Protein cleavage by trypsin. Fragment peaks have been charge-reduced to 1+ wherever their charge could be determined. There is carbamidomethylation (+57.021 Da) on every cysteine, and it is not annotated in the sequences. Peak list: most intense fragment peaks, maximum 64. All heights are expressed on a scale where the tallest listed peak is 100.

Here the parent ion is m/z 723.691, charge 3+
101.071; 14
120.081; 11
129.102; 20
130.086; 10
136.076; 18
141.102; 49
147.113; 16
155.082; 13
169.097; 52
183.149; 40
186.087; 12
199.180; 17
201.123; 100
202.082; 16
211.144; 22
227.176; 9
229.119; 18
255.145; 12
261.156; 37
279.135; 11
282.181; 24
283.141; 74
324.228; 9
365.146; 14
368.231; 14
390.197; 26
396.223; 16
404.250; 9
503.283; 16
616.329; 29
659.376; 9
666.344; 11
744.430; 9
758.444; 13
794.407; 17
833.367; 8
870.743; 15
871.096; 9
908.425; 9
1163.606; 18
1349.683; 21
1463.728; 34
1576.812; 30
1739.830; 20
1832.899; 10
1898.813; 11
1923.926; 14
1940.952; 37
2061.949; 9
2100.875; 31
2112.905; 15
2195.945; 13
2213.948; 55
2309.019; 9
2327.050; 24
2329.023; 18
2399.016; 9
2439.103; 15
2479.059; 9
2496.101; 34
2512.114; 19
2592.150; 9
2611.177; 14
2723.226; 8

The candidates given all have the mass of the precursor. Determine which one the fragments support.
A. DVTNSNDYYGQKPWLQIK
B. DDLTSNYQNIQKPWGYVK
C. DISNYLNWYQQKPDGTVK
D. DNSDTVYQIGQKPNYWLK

Candidate C.

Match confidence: confident, 99%
Explained peaks: 101.071 -> Q immonium, 129.102 -> y1-H2O, 130.086 -> y1-NH3, 136.076 -> Y immonium, 147.113 -> y1, 201.123 -> a2, 229.119 -> b2, 365.146 -> int. SNY, 404.250 -> y4, 616.329 -> y6, 666.344 -> y11-H2O++, 744.430 -> y7, 1163.606 -> y10, 1349.683 -> y11, 1463.728 -> y12, 1576.812 -> y13, 1923.926 -> y16-NH3, 1940.952 -> y16